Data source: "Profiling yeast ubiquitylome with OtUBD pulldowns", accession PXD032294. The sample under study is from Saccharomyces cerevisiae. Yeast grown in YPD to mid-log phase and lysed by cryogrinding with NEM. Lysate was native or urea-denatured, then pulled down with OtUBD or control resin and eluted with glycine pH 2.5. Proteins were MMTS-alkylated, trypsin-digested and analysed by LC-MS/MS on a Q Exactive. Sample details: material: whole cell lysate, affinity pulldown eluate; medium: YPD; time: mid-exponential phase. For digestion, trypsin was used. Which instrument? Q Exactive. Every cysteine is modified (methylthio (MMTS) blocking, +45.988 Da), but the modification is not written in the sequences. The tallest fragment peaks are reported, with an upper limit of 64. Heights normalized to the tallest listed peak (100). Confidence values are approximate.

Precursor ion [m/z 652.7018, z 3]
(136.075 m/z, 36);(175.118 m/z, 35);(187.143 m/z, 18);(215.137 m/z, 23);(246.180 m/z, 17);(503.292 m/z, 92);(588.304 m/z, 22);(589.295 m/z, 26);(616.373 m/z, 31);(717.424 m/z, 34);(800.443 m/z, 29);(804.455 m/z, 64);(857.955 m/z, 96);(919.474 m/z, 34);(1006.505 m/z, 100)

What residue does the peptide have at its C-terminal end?
Arginine, symbol R.

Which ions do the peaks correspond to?
y9 at 1006.505 | y15++ at 857.955 | y4 at 503.292 | y7 at 804.455 | y1 at 175.118 | y8 at 919.474 | y6 at 717.424 | y5 at 616.373 | y14++ at 800.443 | int(TI) at 215.137 | int(TI-CO) at 187.143

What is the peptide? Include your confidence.
LKDNRPLLSDSTISQLR, 99%

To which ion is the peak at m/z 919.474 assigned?
It is y8 at m/z 919.474: the last 8 residues (DSTISQLR), charge 1+.

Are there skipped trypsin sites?
The sequence shows 1: after K2.

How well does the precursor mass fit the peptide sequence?
A theoretical m/z of 652.7006 puts the error at +1.8 ppm.

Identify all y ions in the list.
y1, y4, y5, y6, y7, y8, y9, y14 and y15.